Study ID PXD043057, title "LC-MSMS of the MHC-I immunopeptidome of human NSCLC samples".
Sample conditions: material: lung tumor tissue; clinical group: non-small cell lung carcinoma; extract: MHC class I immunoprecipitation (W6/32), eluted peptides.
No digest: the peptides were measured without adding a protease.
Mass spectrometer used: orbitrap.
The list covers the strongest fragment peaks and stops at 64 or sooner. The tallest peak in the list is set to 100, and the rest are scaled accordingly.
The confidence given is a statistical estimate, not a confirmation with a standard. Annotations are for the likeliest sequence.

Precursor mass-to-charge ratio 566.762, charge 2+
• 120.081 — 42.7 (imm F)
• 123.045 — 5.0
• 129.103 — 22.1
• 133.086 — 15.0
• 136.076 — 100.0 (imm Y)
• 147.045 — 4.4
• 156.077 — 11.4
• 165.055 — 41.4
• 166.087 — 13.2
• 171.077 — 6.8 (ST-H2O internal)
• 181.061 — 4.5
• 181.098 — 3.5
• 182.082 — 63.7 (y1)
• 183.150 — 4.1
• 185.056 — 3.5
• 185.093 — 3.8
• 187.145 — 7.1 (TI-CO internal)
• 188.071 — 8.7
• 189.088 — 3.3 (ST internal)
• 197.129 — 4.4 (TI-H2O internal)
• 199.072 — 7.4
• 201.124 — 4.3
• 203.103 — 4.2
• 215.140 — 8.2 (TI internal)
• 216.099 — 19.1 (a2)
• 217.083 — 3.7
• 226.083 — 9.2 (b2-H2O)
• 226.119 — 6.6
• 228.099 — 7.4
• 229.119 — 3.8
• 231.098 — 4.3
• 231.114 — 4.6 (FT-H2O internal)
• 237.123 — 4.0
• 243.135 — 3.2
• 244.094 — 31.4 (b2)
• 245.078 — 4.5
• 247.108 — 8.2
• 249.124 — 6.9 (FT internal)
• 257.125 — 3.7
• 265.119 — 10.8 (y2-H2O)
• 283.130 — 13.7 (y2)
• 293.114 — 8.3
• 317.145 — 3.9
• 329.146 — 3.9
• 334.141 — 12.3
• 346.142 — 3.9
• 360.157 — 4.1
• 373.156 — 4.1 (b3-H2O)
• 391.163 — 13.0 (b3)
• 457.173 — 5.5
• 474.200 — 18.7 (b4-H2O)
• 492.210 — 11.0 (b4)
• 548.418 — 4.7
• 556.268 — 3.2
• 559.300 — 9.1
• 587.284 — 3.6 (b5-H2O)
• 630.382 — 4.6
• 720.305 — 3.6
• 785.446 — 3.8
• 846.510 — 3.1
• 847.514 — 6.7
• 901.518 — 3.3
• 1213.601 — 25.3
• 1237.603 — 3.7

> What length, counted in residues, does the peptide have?
A total of 10 residues.

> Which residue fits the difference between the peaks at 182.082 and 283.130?
The spacing comes out at 101.048. That corresponds to threonine (T), residue mass 101.048.

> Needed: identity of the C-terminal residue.
Y, tyrosine.

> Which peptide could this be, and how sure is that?
NEFTITGSTY
Posterior probability: 0.99

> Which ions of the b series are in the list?
b2, b3 and b4.

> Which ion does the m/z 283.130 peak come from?
m/z 283.130: y2, the last 2 residues (TY), charge 1+.